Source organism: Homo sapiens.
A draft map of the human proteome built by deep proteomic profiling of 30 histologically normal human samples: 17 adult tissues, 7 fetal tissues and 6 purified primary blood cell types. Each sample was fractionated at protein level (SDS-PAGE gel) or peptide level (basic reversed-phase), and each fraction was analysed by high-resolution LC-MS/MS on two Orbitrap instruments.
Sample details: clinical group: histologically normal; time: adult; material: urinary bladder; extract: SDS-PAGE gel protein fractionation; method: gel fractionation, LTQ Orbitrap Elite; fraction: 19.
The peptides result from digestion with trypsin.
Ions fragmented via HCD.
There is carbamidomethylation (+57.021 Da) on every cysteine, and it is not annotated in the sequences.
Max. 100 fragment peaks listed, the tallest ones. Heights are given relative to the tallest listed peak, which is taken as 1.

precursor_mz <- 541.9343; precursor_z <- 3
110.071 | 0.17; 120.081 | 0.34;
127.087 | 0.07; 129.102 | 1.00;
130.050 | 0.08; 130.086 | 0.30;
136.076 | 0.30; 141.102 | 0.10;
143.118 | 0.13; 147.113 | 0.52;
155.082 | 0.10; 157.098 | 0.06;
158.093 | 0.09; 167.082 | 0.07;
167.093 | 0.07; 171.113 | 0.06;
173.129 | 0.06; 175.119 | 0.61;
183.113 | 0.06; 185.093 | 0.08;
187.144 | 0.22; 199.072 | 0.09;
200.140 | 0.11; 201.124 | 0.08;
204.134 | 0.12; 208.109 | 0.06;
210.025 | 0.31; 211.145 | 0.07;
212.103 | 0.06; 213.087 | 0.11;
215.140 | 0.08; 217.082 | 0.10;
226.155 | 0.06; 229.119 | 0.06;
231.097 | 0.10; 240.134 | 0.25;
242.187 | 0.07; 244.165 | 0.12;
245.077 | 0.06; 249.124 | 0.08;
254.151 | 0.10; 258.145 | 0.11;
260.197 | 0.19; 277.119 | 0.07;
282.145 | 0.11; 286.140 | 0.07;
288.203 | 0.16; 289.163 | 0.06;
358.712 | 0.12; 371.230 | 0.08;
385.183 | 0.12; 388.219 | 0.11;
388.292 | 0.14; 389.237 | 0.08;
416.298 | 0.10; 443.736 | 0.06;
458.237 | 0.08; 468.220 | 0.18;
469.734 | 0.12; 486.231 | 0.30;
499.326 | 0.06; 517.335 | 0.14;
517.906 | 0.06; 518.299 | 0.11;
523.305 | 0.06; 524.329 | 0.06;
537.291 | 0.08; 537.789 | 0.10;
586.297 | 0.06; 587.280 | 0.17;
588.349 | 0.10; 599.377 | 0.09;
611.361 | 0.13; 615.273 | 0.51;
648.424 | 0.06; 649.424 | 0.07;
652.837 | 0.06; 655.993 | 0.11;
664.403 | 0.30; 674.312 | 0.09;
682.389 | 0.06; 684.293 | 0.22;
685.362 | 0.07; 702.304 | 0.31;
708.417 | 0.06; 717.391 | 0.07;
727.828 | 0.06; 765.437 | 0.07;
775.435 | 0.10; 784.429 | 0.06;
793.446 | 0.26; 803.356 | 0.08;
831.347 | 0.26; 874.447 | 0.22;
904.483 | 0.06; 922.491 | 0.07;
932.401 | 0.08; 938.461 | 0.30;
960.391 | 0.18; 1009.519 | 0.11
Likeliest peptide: [Acetyl]-RGETESEEFEKLK
Match confidence: 99%
Modifications: acetylation on the N-terminus | Formula: C69H110N18O27 | Calculated monoisotopic mass: 1622.7788 Da | Precursor error: +1.4 ppm | Species: Homo sapiens | Precursor neutral mass: 1622.781 Da
Explained peaks: 120.08 [Imm-F]; 129.10 [y1-18]; 130.09 [y1-17]; 147.11 [y1]; 242.19 [y2-18]; 260.20 [y2]; 371.23 [internal EKL]; 385.18 [b3]; 388.22 [y6-18^2]; 388.29 [y3]; 458.24 [a4]; 468.22 [b4-18]; 486.23 [b4]; 499.33 [y4-18]; 517.34 [y4]; 518.30 [internal FEKL]; 587.28 [a5]; 615.27 [b5]; 664.40 [y5]; 674.31 [a6]; 684.29 [b6-18]; 702.30 [b6]; 775.44 [y6-18]; 793.45 [y6]; 803.36 [a7]; 831.35 [b7]; 904.48 [y7-18]; 922.49 [y7]; 932.40 [a8]; 960.39 [b8]; 1009.52 [y8]